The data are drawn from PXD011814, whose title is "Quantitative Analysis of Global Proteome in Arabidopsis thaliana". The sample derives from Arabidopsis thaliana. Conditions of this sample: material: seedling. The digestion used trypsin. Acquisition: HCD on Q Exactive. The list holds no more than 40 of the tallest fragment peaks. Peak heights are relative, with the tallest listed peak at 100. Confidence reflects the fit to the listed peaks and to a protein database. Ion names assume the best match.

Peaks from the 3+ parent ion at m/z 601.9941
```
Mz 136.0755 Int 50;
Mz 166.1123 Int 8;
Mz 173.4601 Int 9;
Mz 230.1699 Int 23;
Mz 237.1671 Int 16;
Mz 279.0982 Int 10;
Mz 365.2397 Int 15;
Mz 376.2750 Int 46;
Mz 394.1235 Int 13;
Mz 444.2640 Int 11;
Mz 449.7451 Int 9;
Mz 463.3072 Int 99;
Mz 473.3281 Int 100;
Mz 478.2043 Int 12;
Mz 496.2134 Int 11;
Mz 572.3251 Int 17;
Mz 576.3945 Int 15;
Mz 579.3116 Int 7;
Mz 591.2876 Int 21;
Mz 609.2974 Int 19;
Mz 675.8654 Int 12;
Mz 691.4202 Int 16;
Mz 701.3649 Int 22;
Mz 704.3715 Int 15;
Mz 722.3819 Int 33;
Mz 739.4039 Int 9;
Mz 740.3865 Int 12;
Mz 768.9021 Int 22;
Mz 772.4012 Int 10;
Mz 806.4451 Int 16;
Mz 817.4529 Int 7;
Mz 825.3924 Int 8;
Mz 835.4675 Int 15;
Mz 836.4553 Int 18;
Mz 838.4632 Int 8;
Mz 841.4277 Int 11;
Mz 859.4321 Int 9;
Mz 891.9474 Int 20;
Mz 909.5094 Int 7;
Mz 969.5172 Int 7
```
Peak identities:
  376.2750 y1+
  463.3072 y2+
  576.3945 y3+
  691.4202 y4+
  806.4451 y5+
  969.5172 y6+
  496.2134 b4+
  609.2974 b5+
  722.3819 b6+
  835.4675 b7+
  478.2043 b4-H2O+
  591.2876 b5-H2O+
  704.3715 b6-H2O+
  817.4529 b7-H2O+
  279.0982 internal-YD
  394.1235 internal-YDD
  136.0755 Y immonium
  230.1699 tag ion
First choice: EQHTLIIYDDLSK[TMT6plex]
Reliability: 0.99
Other contenders: none close
Modifications: a TMT 6/10/11-plex tag on K13
Elemental formula: C78[13C]4H131N18[15N]O26
Precursor mass error: -0.7 ppm
Intensity explained: 54%
Bonds covered: 9 of 12
Measured neutral mass: 1802.960 Da
Order not shown by the fragments: E1-T4